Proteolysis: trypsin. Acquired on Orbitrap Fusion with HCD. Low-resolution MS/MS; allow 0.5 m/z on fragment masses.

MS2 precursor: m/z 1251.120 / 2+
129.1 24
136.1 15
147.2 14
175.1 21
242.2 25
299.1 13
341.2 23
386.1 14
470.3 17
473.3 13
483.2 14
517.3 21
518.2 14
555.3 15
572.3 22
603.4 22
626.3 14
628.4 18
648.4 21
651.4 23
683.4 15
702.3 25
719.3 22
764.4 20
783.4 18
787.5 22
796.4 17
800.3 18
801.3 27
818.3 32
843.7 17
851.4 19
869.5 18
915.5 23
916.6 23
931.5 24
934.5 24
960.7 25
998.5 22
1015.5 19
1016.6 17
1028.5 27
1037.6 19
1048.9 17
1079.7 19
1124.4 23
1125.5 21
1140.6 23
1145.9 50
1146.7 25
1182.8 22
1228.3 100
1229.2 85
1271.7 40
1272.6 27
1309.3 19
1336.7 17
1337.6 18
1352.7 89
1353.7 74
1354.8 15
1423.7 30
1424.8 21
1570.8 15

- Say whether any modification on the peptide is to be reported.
  The answer is no.

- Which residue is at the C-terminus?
  That is lysine (K).

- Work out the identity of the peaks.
  147.2 y1
470.3 y4
787.5 y7
915.5 y8
1028.5 y9
628.4 y11++
1352.7 y12
1423.7 y13
1570.8 y14
648.4 b6
719.3 b7
818.3 b8
931.5 b9
129.1 y1-H2O
517.3 b5-H2O
702.3 b7-NH3
800.3 b8-H2O
801.3 b8-NH3
1353.7 y12 13C
1424.8 y13 13C

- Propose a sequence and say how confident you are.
  MDSSNLAVIFAPNLLQTSEGHEK (prob. 0.99)

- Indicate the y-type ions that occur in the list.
  y1, y4, y7, y8, y9, y11, y12, y13 and y14.

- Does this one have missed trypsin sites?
  No missed cleavages.

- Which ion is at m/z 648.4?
  The peak at m/z 648.4 belongs to b6, i.e. the first 6 residues (MDSSNL), charge 1+.

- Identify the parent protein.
  Rho GTPase-activating protein 11A (Arhgap11a, Q80Y19), residues 190 to 212.